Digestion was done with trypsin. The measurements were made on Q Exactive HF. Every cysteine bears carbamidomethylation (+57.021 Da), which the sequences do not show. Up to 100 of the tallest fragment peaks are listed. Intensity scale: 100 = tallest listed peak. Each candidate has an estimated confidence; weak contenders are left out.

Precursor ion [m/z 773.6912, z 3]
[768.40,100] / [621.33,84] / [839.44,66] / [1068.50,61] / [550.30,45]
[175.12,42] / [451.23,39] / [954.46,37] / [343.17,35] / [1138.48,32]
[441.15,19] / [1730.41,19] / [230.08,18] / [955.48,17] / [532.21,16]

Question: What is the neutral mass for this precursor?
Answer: 2318.052 Da, which is the difference m/z − 1.00728 multiplied by 3.

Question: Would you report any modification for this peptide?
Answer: No, nothing to report.

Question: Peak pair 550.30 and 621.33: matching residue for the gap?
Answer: The gap amounts to 71.03; the matching residue is alanine (A) at residue mass 71.04.

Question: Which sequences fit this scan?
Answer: AGVDMEKEDYLNDAFAVFER
Conf.: 99%

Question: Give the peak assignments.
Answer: 768.40 y6, 621.33 y5, 839.44 y7, 1068.50 y9, 550.30 y4, 175.12 y1, 451.23 y3, 954.46 y8, 343.17 b4, 1138.48 b10, 230.08 internal ND

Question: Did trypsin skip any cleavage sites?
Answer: After K7; 1 in total.

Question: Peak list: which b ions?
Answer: b4 and b10.

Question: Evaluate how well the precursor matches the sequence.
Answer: The calculated value is m/z 773.6914, and the resulting error is -0.3 ppm.

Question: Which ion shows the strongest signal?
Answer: m/z 768.40 is y6: the last 6 residues (FAVFER), charge 1+.